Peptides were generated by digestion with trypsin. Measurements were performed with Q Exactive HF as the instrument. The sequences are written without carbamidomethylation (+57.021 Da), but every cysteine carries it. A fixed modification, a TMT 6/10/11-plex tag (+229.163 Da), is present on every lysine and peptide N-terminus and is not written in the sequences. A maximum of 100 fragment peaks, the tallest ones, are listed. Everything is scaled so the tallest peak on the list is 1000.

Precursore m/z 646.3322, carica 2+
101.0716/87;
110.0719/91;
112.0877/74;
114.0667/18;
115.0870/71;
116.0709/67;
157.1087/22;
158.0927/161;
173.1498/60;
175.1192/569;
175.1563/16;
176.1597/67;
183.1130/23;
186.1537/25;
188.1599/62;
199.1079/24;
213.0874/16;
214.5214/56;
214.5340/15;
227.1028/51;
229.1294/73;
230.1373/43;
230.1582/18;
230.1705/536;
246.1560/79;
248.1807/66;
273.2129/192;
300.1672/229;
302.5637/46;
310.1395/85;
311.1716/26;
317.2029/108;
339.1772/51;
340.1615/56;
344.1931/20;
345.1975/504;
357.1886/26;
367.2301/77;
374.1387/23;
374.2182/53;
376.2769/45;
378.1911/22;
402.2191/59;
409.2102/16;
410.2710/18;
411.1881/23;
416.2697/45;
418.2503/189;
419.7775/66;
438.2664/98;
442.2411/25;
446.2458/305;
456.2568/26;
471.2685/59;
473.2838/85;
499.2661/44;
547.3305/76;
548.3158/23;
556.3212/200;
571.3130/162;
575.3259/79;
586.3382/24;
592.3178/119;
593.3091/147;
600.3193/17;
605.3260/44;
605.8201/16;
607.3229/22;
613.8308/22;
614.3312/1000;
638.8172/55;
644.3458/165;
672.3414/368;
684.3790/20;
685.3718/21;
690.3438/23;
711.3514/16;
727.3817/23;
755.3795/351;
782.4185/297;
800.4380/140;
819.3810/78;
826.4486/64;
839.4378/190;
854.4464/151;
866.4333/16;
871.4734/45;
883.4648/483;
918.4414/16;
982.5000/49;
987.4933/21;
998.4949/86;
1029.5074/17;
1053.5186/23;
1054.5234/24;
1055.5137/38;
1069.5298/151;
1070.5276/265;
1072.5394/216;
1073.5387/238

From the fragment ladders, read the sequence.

The neutral mass is 1290.650 Da for the 2+ precursor at m/z 646.3322.

y ladder from the C-terminus, baseline water + proton = 19.018:
y1 175.1192: +156.1014 = R
y2 246.1560: +71.0368 = A
y3 374.2182: +128.0622 = Q
y4 473.2838: +99.0656 = V
How far from the last y ion to MH+? 818.37 = a gap that this step does not resolve

b ladder from the N-terminus, baseline proton = 1.007:
b1 345.1975: +344.1902 = D with the terminal +229.16
b2 446.2458: +101.0483 = T
b4 672.3414: +226.0956 = a gap that fits E + P (order open)
b5 819.3810: +147.0396 = M(+15.99)
b6 918.4414: +99.0604 = V
Going from the last b ion to the whole peptide (MH+ minus water): 355.21 = a gap that this step does not resolve

Sequence with mass gaps: DT(226.0956 Da)M(ox)VQAR.

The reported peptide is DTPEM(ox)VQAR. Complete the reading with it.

PE accounts for the 226.0956 gap (calc. 226.095).
Its calculated mass is 1290.644 Da, and the precursor gives 1290.650.

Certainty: 99%
Labelled peaks: y1 = 175.1192, y2 = 246.1560, y3 = 374.2182, y4 = 473.2838, b1 = 345.1975, b2 = 446.2458, b4 = 672.3414, b5 = 819.3810, b6 = 918.4414, y1-H2O = 157.1087, y1-NH3 = 158.0927, y2-NH3 = 229.1294, y3-NH3 = 357.1886, y4-NH3 = 456.2568, y5-CH4SO = 556.3212, y7-CH4SO = 782.4185, y8-CH4SO = 883.4648, b5-CH4SO = 755.3795, b6-CH4SO = 854.4464, b7-CH4SO = 982.5000, a1 = 317.2029, a2 = 418.2503, a4 = 644.3458, parent-CH4SO 2+ = 614.3312, int PEM(ox) = 374.1387, imm(Q) = 101.0716, imm(R-NH3) = 112.0877, whole tag = 230.1705